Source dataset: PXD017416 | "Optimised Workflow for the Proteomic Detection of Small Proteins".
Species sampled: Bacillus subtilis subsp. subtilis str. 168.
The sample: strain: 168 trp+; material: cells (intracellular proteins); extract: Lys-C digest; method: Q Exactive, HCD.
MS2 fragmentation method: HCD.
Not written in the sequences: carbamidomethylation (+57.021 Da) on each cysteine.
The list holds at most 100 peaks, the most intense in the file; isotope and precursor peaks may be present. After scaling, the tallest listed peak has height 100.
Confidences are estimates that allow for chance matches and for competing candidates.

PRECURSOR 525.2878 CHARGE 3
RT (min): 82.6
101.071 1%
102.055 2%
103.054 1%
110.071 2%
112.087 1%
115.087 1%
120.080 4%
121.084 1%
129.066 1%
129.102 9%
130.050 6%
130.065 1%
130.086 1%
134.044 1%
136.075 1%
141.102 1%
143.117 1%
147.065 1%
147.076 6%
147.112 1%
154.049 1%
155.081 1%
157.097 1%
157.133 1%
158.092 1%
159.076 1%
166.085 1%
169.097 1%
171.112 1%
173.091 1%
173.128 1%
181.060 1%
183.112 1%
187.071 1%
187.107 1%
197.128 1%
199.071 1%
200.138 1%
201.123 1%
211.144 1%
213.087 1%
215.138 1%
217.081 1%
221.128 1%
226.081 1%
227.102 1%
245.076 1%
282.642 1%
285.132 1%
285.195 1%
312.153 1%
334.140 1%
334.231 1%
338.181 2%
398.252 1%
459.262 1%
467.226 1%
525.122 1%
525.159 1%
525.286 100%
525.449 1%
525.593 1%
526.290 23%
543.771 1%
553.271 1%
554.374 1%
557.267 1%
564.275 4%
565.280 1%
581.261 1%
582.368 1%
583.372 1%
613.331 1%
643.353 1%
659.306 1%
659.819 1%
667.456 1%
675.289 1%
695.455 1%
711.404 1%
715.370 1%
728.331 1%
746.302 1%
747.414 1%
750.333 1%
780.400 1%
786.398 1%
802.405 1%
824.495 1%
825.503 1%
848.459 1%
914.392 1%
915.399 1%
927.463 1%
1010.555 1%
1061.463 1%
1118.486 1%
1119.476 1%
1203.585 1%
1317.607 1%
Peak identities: 338.181 -> y2+ +YR, 467.226 -> y3+ +E, 564.275 -> y4+ +P, 282.642 -> y4++, 750.333 -> y6+ +AD, 553.271 -> y9++ +LLE, 171.112 -> b2+ +GI, 398.252 -> b4+ +AR, 582.368 -> b6+ +AL, 695.455 -> b7+ +L, 824.495 -> b8+ +E, 1010.555 -> b10+ +AD, 158.092 -> y1-NH3+, 143.117 -> a2+, 554.374 -> a6+, 667.456 -> a7+, 102.055 -> immonium E, 112.087 -> immonium R-NH3, 136.075 -> immonium Y, 565.280 -> y4+ M+1, 583.372 -> b6+ M+1, 825.503 -> b8+ M+1
Top hit: GIARALLEADPEYR
Assignment confidence: high
Mods: none
Precursor error: +9.9 ppm
Bonds covered: 9 of 13
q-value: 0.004
Protein: Small ribosomal subunit protein uS9 (rpsI, P21470)
Location: 82-95
Organism: Bacillus subtilis
Termini: one end was not made by the enzyme